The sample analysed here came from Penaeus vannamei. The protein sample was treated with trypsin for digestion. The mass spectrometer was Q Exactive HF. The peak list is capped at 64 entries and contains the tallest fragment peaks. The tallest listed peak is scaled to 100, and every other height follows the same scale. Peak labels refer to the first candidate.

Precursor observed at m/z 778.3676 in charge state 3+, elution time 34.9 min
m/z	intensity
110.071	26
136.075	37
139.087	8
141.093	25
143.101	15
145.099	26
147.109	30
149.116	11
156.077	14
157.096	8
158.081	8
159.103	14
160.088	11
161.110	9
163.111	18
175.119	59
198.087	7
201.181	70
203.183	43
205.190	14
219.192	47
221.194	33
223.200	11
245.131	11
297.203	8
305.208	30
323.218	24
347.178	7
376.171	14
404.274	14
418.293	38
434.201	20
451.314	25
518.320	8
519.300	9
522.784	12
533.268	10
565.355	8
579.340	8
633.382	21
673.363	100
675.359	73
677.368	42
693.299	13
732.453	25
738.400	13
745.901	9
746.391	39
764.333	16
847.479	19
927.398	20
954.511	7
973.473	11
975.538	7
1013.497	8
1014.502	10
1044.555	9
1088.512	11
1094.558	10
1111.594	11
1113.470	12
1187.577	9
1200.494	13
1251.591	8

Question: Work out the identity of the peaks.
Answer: 175.119 [y1 +R], 434.201 [y4 +GSD], 533.268 [y5 +V], 693.299 [y6 +C(+57.02)], 764.333 [y7 +A], 927.398 [y8 +Y], 1113.470 [y10 +GE], 1200.494 [y11 +S], 418.293 [b1 +(+304.21)-L], 633.382 [b3 +TN], 732.453 [b4 +V], 847.479 [b5 +D], 975.538 [b6 +Q], 1044.555 [b7-H2O], 136.075 [imm. Y]

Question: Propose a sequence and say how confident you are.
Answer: (+304.21)-LTNVDQSASGEYAC(+57.02)VGSDR (high)

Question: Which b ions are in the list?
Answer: b1, b3, b4, b5 and b6.

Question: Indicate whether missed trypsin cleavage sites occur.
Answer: Missed cleavages: none.

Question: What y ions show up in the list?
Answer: y1, y4, y5, y6, y7, y8, y10 and y11.